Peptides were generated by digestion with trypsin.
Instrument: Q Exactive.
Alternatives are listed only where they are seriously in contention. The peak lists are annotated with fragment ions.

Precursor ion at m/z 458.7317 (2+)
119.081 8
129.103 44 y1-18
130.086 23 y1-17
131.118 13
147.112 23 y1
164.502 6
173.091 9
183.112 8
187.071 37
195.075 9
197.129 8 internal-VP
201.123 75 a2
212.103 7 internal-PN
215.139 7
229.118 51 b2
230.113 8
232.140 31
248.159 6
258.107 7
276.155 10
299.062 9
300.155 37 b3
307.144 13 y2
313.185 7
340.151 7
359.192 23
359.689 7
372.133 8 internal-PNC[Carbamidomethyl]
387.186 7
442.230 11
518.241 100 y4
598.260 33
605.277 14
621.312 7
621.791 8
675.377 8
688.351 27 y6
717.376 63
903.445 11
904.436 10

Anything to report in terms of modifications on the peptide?
Yes, it has carbamidomethylation on C7.

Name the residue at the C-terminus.
Lysine, i.e. K.

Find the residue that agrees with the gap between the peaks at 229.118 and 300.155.
Observed difference: 71.037. Matching residue: alanine (A). Residue mass: 71.037.

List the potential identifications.
1. VEAVPNC[Carbamidomethyl]K (very strong, 99%)

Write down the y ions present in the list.
y1, y2, y4 and y6.